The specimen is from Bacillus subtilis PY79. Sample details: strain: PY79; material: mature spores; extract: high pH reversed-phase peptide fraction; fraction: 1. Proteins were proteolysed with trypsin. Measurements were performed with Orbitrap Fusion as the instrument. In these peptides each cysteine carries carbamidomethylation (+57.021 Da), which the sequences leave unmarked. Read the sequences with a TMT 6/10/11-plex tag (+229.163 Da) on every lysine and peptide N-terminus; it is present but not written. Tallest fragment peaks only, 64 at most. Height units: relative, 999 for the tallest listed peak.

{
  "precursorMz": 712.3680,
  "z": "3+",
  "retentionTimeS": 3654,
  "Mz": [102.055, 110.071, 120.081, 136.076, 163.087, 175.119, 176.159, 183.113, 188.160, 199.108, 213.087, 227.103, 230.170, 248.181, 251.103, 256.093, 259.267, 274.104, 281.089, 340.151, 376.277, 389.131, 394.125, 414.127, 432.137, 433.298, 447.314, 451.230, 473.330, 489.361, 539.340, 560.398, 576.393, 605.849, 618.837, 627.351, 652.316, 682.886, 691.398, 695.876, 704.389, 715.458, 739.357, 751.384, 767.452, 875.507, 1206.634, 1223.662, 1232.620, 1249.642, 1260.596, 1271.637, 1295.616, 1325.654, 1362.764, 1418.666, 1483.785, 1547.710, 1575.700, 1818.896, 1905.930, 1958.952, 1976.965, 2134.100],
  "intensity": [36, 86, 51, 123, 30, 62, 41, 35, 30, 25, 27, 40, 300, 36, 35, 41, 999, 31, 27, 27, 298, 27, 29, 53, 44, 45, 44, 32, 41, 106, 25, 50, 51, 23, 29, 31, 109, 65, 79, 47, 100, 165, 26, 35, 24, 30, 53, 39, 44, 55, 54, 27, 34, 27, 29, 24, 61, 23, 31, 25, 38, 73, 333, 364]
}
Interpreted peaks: nothing assigned
Rank 1: none found
Precursor neutral mass: 2134.082 Da